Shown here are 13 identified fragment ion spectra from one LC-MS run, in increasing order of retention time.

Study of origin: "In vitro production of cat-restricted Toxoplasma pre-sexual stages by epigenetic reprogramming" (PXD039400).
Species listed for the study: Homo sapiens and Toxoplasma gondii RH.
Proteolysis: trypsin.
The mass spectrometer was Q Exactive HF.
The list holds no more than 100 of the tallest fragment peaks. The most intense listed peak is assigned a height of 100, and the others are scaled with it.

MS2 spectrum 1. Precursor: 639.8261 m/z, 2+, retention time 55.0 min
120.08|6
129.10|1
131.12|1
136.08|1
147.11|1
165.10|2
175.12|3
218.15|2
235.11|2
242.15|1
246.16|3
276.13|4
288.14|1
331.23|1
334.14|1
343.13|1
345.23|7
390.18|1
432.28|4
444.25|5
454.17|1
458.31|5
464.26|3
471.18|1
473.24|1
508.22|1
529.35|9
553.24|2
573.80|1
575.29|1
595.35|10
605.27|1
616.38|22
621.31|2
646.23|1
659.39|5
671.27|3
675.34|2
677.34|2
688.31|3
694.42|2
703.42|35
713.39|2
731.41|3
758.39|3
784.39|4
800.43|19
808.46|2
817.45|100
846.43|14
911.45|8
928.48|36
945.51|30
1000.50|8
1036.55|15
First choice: ADFQNSSAIVAR
Estimated probability: 99%
Also possible: none in contention
Peaks accounted for:
* 120.08 = imm F
* 175.12 = y1
* 246.16 = y2
* 276.13 = int. FQ
* 334.14 = b3
* 345.23 = y3
* 390.18 = int. FQN
* 458.31 = y4
* 464.26 = y9-H2O++
* 529.35 = y5
* 616.38 = y6
* 703.42 = y7
* 800.43 = y8-NH3
* 817.45 = y8
* 928.48 = y9-NH3
* 945.51 = y9

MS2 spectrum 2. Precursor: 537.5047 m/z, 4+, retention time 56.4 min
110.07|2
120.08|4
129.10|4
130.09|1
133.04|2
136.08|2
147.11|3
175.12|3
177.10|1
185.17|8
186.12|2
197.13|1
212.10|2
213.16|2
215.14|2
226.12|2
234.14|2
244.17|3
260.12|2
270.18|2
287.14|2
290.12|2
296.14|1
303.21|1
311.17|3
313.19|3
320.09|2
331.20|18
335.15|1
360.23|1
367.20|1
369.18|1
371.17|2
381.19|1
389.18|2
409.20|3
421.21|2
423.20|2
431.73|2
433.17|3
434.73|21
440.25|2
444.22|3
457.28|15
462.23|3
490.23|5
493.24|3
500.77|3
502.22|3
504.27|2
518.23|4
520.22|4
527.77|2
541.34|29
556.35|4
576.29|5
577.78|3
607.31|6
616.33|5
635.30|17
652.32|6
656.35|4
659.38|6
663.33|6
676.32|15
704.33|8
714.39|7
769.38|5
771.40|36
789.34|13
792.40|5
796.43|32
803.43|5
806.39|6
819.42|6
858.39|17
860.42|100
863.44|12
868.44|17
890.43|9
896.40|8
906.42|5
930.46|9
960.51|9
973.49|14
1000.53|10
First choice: KYEDVC[Carbamidomethyl]PTSHNMEVPNVK
Estimated probability: 90%
Also possible: none in contention
Peaks accounted for:
* 110.07 = imm H
* 129.10 = y1-H2O
* 130.09 = y1-NH3
* 133.04 = imm C(cam)
* 136.08 = imm Y
* 147.11 = y1
* 360.23 = y3
* 421.21 = b3
* 440.25 = y4-NH3
* 457.28 = y4
* 518.23 = b4-H2O
* 556.35 = y5
* 577.78 = y10++
* 607.31 = a5
* 635.30 = b5
* 806.39 = y14++
* 930.46 = y8

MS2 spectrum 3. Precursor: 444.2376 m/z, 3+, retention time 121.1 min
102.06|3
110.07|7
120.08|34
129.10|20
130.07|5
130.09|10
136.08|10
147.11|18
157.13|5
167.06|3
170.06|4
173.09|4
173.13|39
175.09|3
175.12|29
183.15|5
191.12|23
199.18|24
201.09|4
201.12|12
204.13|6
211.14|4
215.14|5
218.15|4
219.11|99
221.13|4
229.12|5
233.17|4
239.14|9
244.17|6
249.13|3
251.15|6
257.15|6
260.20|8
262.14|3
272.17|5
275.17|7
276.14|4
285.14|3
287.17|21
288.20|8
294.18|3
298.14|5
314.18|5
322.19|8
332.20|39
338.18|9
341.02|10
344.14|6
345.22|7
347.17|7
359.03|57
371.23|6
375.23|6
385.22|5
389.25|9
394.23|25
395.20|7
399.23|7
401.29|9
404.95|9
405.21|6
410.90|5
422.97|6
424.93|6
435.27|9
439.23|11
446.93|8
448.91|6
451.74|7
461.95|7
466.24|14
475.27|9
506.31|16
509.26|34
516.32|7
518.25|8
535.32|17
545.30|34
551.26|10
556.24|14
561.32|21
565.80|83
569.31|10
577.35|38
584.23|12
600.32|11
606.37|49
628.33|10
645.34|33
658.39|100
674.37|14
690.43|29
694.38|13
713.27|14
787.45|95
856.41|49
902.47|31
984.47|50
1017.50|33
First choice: SILDDLRNEAGK
Estimated probability: 99%
Also possible: none in contention
Peaks accounted for:
* 102.06 = imm E
* 129.10 = y1-H2O
* 130.09 = y1-NH3
* 147.11 = y1
* 173.13 = a2
* 201.12 = b2
* 204.13 = y2
* 275.17 = y3
* 344.14 = int. LDD
* 385.22 = y7-H2O++
* 394.23 = y7++
* 451.74 = y8++
* 509.26 = y9++
* 518.25 = y5
* 565.80 = y10++
* 787.45 = y7
* 902.47 = y8
* 1017.50 = y9

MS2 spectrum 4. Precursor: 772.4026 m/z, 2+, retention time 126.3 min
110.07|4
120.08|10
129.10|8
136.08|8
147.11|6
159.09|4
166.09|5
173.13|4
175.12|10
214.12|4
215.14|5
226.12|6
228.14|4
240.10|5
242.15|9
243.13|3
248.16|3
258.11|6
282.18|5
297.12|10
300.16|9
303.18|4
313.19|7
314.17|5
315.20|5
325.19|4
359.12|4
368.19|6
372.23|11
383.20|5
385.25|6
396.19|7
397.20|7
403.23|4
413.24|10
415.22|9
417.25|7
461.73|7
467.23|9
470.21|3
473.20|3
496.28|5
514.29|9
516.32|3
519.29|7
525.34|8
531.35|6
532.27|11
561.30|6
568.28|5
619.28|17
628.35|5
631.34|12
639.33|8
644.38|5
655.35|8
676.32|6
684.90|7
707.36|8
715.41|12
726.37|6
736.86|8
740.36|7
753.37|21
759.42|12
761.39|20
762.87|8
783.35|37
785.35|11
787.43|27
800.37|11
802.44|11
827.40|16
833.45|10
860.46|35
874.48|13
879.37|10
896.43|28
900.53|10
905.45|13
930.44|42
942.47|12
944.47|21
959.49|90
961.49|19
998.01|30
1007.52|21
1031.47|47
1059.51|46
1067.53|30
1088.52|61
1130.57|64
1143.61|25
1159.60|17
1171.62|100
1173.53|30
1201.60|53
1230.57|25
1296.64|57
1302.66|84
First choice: LQTLEGEEQDLLR
Estimated probability: 99%
Also possible: none in contention
Peaks accounted for:
* 175.12 = y1
* 242.15 = b2
* 300.16 = int. LEG
* 315.20 = a3
* 325.19 = b3-H2O
* 516.32 = y4
* 644.38 = y5
* 707.36 = y12-NH3++
* 753.37 = b7-H2O
* 942.47 = y8-NH3
* 959.49 = y8
* 1088.52 = y9
* 1201.60 = y10
* 1302.66 = y11

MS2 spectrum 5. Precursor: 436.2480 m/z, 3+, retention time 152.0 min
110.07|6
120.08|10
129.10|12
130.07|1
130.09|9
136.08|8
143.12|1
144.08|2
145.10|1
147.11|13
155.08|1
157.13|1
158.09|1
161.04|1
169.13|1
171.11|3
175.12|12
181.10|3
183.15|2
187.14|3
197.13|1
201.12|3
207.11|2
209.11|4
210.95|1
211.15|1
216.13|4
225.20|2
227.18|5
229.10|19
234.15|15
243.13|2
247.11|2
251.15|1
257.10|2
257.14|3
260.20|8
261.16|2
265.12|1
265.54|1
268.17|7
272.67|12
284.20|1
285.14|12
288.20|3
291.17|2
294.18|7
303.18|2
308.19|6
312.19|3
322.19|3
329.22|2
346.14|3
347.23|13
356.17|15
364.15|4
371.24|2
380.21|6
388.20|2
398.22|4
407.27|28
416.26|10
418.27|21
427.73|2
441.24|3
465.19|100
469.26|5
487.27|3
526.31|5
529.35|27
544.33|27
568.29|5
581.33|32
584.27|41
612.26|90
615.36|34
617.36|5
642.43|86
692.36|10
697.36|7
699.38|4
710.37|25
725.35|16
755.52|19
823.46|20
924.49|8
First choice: ATLPTLEYALSK
Estimated probability: 99%
Also possible: none in contention
Peaks accounted for:
* 129.10 = y1-H2O
* 130.09 = y1-NH3
* 136.08 = imm Y
* 145.10 = a2
* 147.11 = y1
* 155.08 = b2-H2O
* 201.12 = y4-NH3++
* 216.13 = y2-H2O
* 234.15 = y2
* 268.17 = b3-H2O
* 291.17 = y5++
* 294.18 = int. TLP-H2O
* 312.19 = int. TLP
* 329.22 = y3-H2O
* 346.14 = int. EYA-H2O
* 347.23 = y3
* 364.15 = int. EYA
* 418.27 = y4
* 581.33 = y5
* 692.36 = y6-H2O
* 710.37 = y6
* 823.46 = y7

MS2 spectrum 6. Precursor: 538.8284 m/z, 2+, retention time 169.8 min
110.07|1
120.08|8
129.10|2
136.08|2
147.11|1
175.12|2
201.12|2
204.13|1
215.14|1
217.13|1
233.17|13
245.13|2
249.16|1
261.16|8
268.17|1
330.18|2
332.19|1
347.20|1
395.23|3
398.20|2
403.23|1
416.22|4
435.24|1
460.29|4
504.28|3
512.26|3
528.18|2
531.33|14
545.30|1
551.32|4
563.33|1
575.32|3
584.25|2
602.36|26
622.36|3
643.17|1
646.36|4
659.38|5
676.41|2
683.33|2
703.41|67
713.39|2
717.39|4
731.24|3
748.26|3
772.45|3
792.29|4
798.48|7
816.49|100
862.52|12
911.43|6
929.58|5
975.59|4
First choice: FLLTAALTAR
Estimated probability: 99%
Also possible: none in contention
Peaks accounted for:
* 120.08 = imm F
* 175.12 = y1
* 215.14 = int. LT
* 233.17 = a2
* 261.16 = b2
* 330.18 = y3-NH3
* 347.20 = y3
* 460.29 = y4
* 531.33 = y5
* 602.36 = y6
* 703.41 = y7
* 798.48 = y8-H2O
* 816.49 = y8
* 929.58 = y9
Likely also present: VDALTEAAEAAATAAGGK [z=3] - y1 147.11, y2 204.13, y4 332.19, y5 403.23, y6 504.28, y7 575.32, y8 646.36, y9 717.39

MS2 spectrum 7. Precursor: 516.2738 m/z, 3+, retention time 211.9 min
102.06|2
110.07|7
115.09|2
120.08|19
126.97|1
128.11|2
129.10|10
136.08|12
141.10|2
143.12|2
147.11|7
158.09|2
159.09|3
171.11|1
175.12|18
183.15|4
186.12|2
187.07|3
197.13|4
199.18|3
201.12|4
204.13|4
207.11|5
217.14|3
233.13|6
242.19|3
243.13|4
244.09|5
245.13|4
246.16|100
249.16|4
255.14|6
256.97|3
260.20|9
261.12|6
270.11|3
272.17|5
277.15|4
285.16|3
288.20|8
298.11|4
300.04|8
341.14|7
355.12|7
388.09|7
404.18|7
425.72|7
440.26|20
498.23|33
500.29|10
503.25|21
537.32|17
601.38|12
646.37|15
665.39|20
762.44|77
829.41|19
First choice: EGGEEGLLPYLEIK
Estimated probability: 90%
Also possible: none in contention
Peaks accounted for:
* 102.06 = a1
* 129.10 = y1-H2O
* 136.08 = imm Y
* 147.11 = y1
* 187.07 = b2
* 242.19 = y2-H2O
* 244.09 = b3
* 260.20 = y2
* 355.12 = b4-H2O
* 503.25 = int. PYLE
* 665.39 = y5
* 762.44 = y6

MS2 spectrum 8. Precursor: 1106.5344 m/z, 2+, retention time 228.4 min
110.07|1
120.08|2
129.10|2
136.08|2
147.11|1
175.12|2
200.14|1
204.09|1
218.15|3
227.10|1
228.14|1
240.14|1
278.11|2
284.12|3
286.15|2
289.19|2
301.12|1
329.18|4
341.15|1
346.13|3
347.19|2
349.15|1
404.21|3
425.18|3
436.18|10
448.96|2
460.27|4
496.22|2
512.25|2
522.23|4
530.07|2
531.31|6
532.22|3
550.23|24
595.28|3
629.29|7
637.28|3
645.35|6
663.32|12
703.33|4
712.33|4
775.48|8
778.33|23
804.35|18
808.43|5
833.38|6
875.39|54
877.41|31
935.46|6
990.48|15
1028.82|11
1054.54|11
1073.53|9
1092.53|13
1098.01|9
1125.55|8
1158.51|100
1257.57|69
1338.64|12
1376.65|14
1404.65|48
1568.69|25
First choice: [Acetyl]-SRPEYEAPADVFYNALEAK
Estimated probability: 99%
Also possible: none in contention
Peaks accounted for:
* 120.08 = imm F
* 129.10 = y1-H2O
* 136.08 = imm Y
* 147.11 = y1
* 200.14 = y2-H2O
* 218.15 = y2
* 227.10 = int. PE
* 278.11 = int. YN
* 284.12 = int. PAD
* 286.15 = b2
* 329.18 = y3-H2O
* 347.19 = y3
* 349.15 = int. YNA
* 425.18 = int. FYN
* 460.27 = y4
* 496.22 = int. FYNA
* 512.25 = b4
* 531.31 = y5
* 629.29 = b11++
* 645.35 = y6
* 804.35 = b6
* 808.43 = y7
* 875.39 = b7
* 1054.54 = y9
* 1098.01 = precursor-NH3++
* 1158.51 = b10
* 1257.57 = b11
* 1376.65 = a12
* 1404.65 = b12

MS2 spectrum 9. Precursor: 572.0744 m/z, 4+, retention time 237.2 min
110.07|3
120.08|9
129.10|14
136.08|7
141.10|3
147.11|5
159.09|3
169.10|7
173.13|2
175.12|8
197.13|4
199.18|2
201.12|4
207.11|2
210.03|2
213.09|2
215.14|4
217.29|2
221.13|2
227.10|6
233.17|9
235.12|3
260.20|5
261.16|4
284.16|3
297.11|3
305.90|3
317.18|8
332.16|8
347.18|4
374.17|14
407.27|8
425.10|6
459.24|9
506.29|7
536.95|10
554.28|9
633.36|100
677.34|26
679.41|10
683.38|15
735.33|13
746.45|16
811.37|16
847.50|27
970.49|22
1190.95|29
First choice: GVPAYPHKFQVTLTIPEFIK
Estimated probability: 90%
Also possible: none in contention
Peaks accounted for:
* 110.07 = imm H
* 120.08 = imm F
* 129.10 = a2
* 136.08 = imm Y
* 141.10 = int. PA-CO
* 147.11 = y1
* 169.10 = int. PA
* 173.13 = int. VT-CO
* 197.13 = int. VP
* 201.12 = int. VT
* 215.14 = int. TL
* 227.10 = int. PE
* 233.17 = int. FI-CO
* 235.12 = int. PH
* 260.20 = y2
* 261.16 = int. FI
* 317.18 = y5++
* 332.16 = int. PAY
* 374.17 = int. PEF
* 407.27 = y3
* 633.36 = y5
* 746.45 = y6
* 847.50 = y7

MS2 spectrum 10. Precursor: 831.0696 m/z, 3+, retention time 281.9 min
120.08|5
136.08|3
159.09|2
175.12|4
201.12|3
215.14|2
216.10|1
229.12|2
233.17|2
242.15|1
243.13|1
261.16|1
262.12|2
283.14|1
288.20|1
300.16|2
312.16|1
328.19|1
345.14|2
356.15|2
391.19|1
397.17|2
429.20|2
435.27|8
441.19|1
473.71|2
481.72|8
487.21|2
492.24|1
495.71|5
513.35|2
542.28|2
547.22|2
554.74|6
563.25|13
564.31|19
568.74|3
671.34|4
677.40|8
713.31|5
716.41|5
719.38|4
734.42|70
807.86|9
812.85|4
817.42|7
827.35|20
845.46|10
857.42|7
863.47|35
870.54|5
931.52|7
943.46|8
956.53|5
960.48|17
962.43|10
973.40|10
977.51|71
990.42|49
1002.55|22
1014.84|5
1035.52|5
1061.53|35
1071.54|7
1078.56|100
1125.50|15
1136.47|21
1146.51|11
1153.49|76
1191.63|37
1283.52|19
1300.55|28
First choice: FNWQHNYYFLTNEGIEFLR
Estimated probability: 99%
Also possible: none in contention
Peaks accounted for:
* 120.08 = imm F
* 136.08 = imm Y
* 159.09 = imm W
* 175.12 = y1
* 215.14 = int. LT
* 216.10 = int. TN
* 233.17 = int. FL-CO
* 243.13 = int. IE
* 261.16 = int. FL
* 262.12 = b2
* 288.20 = y2
* 300.16 = int. EGI
* 345.14 = int. TNE
* 429.20 = int. EGIE
* 435.27 = y3
* 487.21 = b7-NH3++
* 495.71 = b7++
* 564.31 = y4
* 568.74 = b8-NH3++
* 677.40 = y5
* 713.31 = b5
* 716.41 = y6-H2O
* 734.42 = y6
* 827.35 = b6
* 845.46 = y7-H2O
* 863.47 = y7
* 960.48 = y8-NH3
* 962.43 = a7
* 973.40 = b7-NH3
* 977.51 = y8
* 990.42 = b7
* 1061.53 = y9-NH3
* 1078.56 = y9
* 1136.47 = b8-NH3
* 1153.49 = b8
* 1191.63 = y10
* 1283.52 = b9-NH3
* 1300.55 = b9

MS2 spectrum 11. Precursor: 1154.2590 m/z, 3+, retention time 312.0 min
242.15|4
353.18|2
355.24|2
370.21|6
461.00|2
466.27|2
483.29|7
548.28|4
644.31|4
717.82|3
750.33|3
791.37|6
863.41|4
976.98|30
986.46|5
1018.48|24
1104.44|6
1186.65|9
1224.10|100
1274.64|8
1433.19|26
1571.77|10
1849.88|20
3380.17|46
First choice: LQQLIFGDVPPAAFLAAHSFSVNSSLSDSTGQR
Estimated probability: 90%
Also possible: none in contention
Peaks accounted for:
* 242.15 = b2
* 353.18 = b3-NH3
* 355.24 = int. QLI
* 370.21 = b3
* 466.27 = b4-NH3
* 483.29 = b4
* 548.28 = y5
* 750.33 = y7
* 863.41 = y8
* 1224.10 = y24++
* 1433.19 = y28++

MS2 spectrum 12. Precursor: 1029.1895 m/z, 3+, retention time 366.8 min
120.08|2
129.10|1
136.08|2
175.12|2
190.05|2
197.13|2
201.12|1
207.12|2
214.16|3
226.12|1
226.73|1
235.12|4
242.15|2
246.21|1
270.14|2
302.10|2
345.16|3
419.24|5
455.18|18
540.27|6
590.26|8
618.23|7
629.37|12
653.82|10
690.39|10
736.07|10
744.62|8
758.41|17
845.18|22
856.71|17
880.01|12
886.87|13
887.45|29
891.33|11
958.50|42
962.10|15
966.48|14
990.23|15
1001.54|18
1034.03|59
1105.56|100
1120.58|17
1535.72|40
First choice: QLDDYIASLPHALLDSDIFAEELNNIR
Estimated probability: 90%
Also possible: none in contention
Peaks accounted for:
* 120.08 = imm F
* 136.08 = imm Y
* 175.12 = y1
* 201.12 = int. SL
* 207.12 = int. PH-CO
* 214.16 = a2
* 235.12 = int. PH
* 242.15 = b2
* 419.24 = int. LPHA
* 455.18 = b4-NH3
* 629.37 = y5
* 653.82 = b12-H2O++
* 758.41 = y6
* 887.45 = y7
* 958.50 = y8
* 1034.03 = y18++
* 1105.56 = y9
* 1535.72 = y13

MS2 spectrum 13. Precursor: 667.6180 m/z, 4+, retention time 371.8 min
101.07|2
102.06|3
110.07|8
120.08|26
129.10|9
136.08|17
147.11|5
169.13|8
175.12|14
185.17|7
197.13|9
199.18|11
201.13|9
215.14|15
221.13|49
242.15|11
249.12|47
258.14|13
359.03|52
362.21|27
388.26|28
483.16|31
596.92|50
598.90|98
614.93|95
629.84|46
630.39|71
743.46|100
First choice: TFIFSDLSYIQHLYPVILEIQK
Estimated probability: 90%
Also possible: none in contention
Peaks accounted for:
* 101.07 = imm Q
* 102.06 = imm E
* 110.07 = imm H
* 120.08 = imm F
* 129.10 = y1-H2O
* 136.08 = imm Y
* 147.11 = y1
* 169.13 = int. PV-CO
* 197.13 = int. PV
* 201.13 = int. LS
* 221.13 = a2
* 242.15 = int. IQ
* 249.12 = b2
* 258.14 = y2-NH3
* 362.21 = b3
* 388.26 = y3
* 630.39 = y5
* 743.46 = y6